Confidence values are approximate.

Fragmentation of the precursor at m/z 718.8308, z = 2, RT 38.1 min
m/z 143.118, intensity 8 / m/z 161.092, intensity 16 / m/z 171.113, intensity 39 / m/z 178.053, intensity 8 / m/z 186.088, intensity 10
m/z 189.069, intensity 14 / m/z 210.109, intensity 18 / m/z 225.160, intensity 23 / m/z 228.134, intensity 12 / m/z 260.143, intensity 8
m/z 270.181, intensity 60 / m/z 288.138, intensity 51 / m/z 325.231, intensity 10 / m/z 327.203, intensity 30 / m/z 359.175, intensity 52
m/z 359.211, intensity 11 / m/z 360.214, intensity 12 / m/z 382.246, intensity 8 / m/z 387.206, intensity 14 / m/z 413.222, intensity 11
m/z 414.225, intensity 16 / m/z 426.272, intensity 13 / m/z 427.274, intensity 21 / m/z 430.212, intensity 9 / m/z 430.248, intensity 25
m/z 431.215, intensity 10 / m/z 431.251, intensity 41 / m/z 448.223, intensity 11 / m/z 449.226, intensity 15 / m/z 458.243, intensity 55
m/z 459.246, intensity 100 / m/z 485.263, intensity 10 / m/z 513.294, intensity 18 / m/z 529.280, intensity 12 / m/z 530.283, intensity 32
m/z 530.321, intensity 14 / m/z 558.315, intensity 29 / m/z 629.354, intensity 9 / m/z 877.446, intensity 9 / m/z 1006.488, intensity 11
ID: GQNMEMVELTER [fairly confident, 90%]
Mass error: +2.4 ppm; Explained intensity: 5%; Measured neutral mass: 1435.647 Da; Order not fixed by the main ion series: G1-Q2, N3-M4, M6-R12
Matched peaks: 877.446 y7, 1006.488 y8, 186.088 b2, 387.206 y3-H2O

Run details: Sample species: Macrostomum lignano. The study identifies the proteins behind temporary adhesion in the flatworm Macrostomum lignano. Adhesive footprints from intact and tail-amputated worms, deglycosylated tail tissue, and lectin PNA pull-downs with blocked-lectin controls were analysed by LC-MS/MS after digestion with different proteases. Conditions of this sample: strain: DV1; material: tail tissue; extract: deglycosylated. The protease here was trypsin. Peptides were fragmented with HCD and the spectra were recorded on Q Exactive.